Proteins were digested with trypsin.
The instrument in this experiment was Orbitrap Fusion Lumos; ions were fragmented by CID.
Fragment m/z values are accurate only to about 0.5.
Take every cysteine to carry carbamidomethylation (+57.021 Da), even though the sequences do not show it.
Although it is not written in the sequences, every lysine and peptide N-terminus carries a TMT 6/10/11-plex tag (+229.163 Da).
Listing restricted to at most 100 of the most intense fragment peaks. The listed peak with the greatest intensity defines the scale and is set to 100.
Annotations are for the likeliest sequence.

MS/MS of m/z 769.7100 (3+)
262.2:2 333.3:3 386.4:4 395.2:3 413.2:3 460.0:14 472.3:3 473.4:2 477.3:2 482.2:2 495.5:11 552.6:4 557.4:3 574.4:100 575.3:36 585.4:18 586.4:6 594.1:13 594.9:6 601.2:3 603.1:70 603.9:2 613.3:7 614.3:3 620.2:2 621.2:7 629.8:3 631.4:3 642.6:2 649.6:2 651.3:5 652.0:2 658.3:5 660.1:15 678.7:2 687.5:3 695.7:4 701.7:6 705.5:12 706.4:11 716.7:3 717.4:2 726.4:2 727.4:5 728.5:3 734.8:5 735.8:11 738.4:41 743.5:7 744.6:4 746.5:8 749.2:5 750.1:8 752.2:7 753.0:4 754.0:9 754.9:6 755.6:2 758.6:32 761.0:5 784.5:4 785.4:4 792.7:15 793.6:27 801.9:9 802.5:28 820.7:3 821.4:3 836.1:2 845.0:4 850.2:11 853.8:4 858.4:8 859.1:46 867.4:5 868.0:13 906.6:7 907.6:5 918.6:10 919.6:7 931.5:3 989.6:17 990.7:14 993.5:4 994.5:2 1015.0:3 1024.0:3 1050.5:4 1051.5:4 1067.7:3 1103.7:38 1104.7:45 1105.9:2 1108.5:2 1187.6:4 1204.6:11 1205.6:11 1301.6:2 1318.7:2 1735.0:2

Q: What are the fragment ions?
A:
262.2 y2
477.3 y4
574.4 y5
705.5 y6
906.6 y8
993.5 y9
1050.5 y10
1204.6 y12
603.1 y12^2+
1318.7 y13
660.1 y13^2+
472.3 b2
585.4 b3
460.0 b5^2+
989.6 b6
495.5 b6^2+
1103.7 b7
758.6 b12^2+
801.9 b13^2+
1187.6 y12-NH3
594.1 y12-H2O^2+
743.5 a4
918.6 b5 or y17^2+
575.3 y5 iso1
586.4 b3 iso1
907.6 y8 iso1
994.5 y9 iso1

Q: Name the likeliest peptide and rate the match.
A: QNLWFANPGGSNSMPSQSR
Confidence in the match: high, 99%